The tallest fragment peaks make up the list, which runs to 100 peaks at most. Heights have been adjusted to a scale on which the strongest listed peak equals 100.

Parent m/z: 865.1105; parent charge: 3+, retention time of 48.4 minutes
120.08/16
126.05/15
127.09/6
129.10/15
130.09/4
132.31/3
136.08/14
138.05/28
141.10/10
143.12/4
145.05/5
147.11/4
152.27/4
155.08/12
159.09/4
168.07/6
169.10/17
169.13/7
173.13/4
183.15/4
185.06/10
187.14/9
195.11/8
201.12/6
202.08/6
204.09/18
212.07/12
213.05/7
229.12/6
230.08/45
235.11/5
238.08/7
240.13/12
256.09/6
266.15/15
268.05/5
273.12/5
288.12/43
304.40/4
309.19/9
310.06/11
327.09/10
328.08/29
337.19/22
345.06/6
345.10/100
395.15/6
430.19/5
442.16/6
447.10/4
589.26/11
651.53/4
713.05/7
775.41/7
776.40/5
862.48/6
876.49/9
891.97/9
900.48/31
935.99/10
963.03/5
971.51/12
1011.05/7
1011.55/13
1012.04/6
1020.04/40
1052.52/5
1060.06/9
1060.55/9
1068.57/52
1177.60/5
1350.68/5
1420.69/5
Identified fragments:
imm. F: 120.08
internal PG-CO: 127.09
internal PA-CO: 141.10
internal PG: 155.08
internal PA: 169.10
internal PP: 195.11
internal DL-CO: 201.12
a2: 202.08
b2-H2O: 212.07
b2-NH3: 213.05
internal DL: 229.12
b2: 230.08
internal PAA: 240.13
internal PPA: 266.15
y3: 288.12
b3-H2O: 327.09
b3-NH3: 328.08
internal PPAA: 337.19
b3: 345.10
y6: 589.26
y17-NH3++: 891.97
y17++: 900.48
y18++: 935.99
y19++: 971.51
y20++: 1020.04
y21-NH3++: 1060.06
y21++: 1068.57
y13: 1350.68
Putative peptide: DNDLPPAAPPVRPSNPRPLPGFPGD (prob. 90%)
Share of listed intensity explained: 63% | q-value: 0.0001 | Precursor neutral mass: 2592.310 Da | Peptide ends: one end was not made by the enzyme | Residues whose order the peaks leave open: D1-N2, P9-R12, P13-L19, P20-F22, P23-D25

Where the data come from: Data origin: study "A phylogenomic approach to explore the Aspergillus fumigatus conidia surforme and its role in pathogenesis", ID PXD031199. Sample conditions: material: conidial surface peptides (trypsin shaving); medium: potato dextrose agar. The digesting enzyme was trypsin. For these measurements the instrument was Q Exactive HF.